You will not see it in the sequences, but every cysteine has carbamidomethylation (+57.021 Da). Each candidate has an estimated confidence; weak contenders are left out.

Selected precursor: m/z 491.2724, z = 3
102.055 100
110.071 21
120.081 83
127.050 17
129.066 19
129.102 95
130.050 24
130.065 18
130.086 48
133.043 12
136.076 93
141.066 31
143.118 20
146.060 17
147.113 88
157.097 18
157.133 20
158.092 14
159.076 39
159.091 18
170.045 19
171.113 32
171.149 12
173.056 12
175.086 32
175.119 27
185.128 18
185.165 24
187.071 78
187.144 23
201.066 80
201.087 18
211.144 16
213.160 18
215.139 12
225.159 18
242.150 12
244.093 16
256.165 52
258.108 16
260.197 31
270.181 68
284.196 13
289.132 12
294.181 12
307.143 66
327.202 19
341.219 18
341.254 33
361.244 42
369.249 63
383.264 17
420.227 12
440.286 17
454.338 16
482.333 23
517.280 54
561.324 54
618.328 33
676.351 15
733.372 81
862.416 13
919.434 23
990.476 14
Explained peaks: [(147.11, "y1 +K"), (260.20, "y2 +L"), (361.24, "y3 +T"), (561.32, "y5 +AE"), (676.35, "y6 +D"), (733.37, "y7 +G"), (862.42, "y8 +E"), (919.43, "y9 +G"), (990.48, "y10 +A"), (171.11, "b2 +IG"), (270.18, "b3 +V"), (369.25, "b4 +V"), (482.33, "b5 +I"), (129.10, "y1-H2O"), (130.09, "y1-NH3"), (143.12, "a2"), (341.25, "a4"), (454.34, "a5"), (242.15, "int IAG"), (244.09, "int GEG"), (256.17, "int GVV"), (258.11, "int AGE"), (284.20, "int VIA"), (341.22, "int VIAG"), (383.26, "int VVIA"), (102.06, "imm(E)")]
Shortlist: {"IGVVIAGEGDAETLK": 0.99}
Modified residues: none
Precursor mass error: +1.6 ppm
Bond coverage: 12 of 14
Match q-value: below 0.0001
Source protein: Elongation factor Ts (tsf, B6EK56)
Position in protein: 152-166
Organism: Aliivibrio salmonicida
Stretches of unproven order: I1-G2, A11-E12

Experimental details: Sample organism: Aliivibrio salmonicida LFI1238. The digestion used trypsin. Instrument: Q Exactive (fragmentation by HCD).